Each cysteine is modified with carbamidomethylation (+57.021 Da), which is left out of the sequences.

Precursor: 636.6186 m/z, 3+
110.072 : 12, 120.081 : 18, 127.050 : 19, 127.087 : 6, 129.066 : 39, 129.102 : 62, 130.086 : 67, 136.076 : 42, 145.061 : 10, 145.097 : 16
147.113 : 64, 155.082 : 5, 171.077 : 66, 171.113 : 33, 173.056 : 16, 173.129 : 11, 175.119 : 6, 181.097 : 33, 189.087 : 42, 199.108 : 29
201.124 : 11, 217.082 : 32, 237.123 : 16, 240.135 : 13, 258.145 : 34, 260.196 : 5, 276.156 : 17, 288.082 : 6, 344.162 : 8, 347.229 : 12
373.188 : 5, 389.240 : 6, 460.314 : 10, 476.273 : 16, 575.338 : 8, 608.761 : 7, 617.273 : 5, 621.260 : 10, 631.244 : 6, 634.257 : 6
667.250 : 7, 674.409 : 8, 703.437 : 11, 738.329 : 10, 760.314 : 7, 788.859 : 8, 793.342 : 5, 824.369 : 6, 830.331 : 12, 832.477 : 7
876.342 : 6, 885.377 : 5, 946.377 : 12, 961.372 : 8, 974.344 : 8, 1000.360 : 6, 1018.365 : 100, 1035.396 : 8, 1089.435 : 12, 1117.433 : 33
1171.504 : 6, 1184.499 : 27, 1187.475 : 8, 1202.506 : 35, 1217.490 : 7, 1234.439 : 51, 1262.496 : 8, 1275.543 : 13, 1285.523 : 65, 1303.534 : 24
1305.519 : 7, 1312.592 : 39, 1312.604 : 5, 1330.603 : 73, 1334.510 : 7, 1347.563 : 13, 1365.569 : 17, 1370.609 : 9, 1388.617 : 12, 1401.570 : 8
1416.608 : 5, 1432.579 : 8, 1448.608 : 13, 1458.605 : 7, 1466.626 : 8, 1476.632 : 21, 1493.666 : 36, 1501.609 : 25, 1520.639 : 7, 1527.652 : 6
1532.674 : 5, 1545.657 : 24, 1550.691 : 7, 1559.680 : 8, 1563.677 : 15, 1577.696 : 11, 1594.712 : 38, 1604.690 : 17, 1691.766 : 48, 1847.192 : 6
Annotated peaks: 1330.60 (y(12)), 130.09 (y(1)-NH3), 147.11 (y(1)), 129.10 (y(1)-H2O), 1234.44 (b(11)), 1691.77 (y(15)), 189.09 (a(2)), 136.08 (immonium Y), 1312.59 (y(12)-H2O), 1594.71 (y(14)), 1493.67 (y(13)), 258.15 (y(2)-H2O), 217.08 (b(2)), 1501.61 (b(14)-H2O), 1476.63 (y(13)-NH3), 120.08 (immonium F), 276.16 (y(2)), 476.27 (y(4)), 1577.70 (y(14)-NH3), 738.33 (y(13)-H2O 2+), 788.86 (y(14)-H2O 2+), 1432.58 (b(13)), 674.41 (y(6)), 575.34 (y(5)), 608.76 (y(11)-NH3 2+), 389.24 (y(3)), 617.27 (y(11) 2+), 373.19 (internal PAGF)
Possible peptides: {"TDPTYPAGFMDVVSIEK with a calcium ion in place of two protons (+37.947 Da) (unlocalised)": "strong"}

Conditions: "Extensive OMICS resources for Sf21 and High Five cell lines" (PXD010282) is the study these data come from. Species listed for the study: Spodoptera frugiperda and Trichoplusia ni. Conditions of this sample: strain: Sf21; material: cells; extract: tryptic peptides, high pH reversed-phase prefractionated; method: MaxQuant Andromeda peak list, HCD FTMS. The peptides come from proteins digested with trypsin. Peaks come from MaxQuant's processed lists, in which most multiply charged fragments are given as 1+.